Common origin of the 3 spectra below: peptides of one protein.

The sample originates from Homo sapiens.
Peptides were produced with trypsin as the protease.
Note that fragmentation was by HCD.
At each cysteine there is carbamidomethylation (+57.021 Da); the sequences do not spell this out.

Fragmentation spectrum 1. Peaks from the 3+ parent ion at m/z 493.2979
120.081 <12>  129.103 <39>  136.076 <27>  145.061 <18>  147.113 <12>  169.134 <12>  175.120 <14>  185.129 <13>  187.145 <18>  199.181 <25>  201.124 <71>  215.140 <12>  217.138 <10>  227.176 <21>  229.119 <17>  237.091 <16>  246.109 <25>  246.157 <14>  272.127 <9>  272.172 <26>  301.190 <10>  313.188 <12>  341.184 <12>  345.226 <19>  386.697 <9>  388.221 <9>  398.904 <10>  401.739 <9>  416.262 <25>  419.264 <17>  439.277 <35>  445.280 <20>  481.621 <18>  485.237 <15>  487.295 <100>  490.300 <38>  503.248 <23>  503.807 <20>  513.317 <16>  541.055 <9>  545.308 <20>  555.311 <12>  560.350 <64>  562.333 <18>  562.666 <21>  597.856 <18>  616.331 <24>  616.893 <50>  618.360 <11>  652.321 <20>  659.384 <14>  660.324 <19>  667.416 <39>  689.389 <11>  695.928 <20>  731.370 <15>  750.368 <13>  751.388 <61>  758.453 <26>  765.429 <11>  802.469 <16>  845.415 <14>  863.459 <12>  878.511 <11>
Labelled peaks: 120.081 = imm(F), 129.103 = y1-H2O, 145.061 = b2, 147.113 = y1, 246.109 = b3, 341.184 = b4-H2O, 419.264 = y4, 445.280 = y12(3+), 487.295 = prec-H2O(3+), 490.300 = y5, 503.807 = y9(2+), 560.350 = y10(2+), 616.893 = y11(2+), 618.360 = y6, 667.416 = y12(2+), 695.928 = y13(2+), 765.429 = y7, 878.511 = y8
Possible identities:
1) SGTLIKIFQASGKK, confident, 99%

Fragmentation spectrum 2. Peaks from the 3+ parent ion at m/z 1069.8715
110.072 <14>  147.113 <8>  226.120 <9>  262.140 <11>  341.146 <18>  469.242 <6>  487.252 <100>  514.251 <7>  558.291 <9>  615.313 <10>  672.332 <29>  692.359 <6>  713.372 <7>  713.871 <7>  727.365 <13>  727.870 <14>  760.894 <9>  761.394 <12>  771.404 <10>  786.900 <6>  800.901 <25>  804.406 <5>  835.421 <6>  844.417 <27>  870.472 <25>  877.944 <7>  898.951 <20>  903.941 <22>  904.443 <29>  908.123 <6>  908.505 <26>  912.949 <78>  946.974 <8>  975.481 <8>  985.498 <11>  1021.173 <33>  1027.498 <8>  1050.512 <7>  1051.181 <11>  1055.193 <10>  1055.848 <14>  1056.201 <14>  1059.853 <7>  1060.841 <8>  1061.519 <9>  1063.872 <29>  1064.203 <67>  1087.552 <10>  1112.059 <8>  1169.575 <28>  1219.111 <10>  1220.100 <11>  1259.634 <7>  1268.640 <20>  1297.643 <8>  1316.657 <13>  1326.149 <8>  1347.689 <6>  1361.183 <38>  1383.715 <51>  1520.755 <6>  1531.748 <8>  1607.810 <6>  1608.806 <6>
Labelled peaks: 110.072 = imm(H), 147.113 = y1, 226.120 = PQ internal, 262.140 = y2, 341.146 = PQD internal, 469.242 = y4-H2O, 487.252 = y4, 514.251 = PSTID internal, 558.291 = y5, 615.313 = y6, 672.332 = y7, 692.359 = y14(2+), 727.365 = b13(2+), 727.870 = b13(2+) M+1, 760.894 = y15(2+), 761.394 = y15(2+) M+1, 771.404 = y8, 800.901 = b14(2+), 804.406 = y16(2+), 835.421 = b15-H2O(2+), 844.417 = b15(2+), 870.472 = y9, 877.944 = y17(2+), 903.941 = b16-H2O(2+), 904.443 = b16-NH3(2+), 912.949 = b16(2+), 985.498 = y10, 1063.872 = prec-H2O(3+), 1064.203 = prec-NH3(3+), 1087.552 = b9, 1112.059 = b20(2+), 1169.575 = b21(2+), 1219.111 = b22(2+), 1259.634 = b11, 1268.640 = b23(2+), 1316.657 = b12, 1361.183 = b26(2+), 1383.715 = y14, 1520.755 = y15, 1607.810 = y16, 1608.806 = y16 M+1
Possible identities:
1) RYTYLGYAVTAGHFSHPSTIDVVGGAPQDK, confident, 99%

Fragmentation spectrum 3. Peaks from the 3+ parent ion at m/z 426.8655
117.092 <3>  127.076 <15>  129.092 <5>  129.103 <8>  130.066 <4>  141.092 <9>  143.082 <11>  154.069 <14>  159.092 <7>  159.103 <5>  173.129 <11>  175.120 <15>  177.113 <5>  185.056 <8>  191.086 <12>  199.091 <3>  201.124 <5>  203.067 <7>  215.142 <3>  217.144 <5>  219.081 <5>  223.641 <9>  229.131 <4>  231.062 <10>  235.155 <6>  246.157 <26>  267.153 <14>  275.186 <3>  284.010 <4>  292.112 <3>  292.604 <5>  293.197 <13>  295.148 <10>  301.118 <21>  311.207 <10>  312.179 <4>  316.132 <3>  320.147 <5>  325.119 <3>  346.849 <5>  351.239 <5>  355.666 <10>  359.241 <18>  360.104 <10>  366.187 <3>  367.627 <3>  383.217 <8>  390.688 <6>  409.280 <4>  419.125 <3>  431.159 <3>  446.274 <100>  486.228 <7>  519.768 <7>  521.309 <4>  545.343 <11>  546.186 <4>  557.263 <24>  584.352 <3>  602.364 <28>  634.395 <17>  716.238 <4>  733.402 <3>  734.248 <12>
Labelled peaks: 159.092 = imm(W), 173.129 = SL-CO internal, 175.120 = y1, 201.124 = SL internal, 203.067 = a2, 223.641 = y4(2+), 229.131 = y2-NH3, 231.062 = b2, 246.157 = y2, 316.132 = EW internal, 359.241 = y3, 360.104 = b3, 431.159 = DEW internal, 446.274 = y4, 545.343 = y5, 546.186 = b4, 584.352 = y6-H2O, 602.364 = y6, 716.238 = b6-H2O, 733.402 = y7, 734.248 = b6
Possible identities:
1) DDEWMGVSLAR, confident, 99%

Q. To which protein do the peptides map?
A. Integrin alpha-9 (ITGA9, Q13797).

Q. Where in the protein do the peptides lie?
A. DDEWMGVSLAR (121-131), RYTYLGYAVTAGHFSHPSTIDVVGGAPQDK (243-272), SGTLIKIFQASGKK (286-299).

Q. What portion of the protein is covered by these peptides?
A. The covered part amounts to 55 of 1035 residues (5%).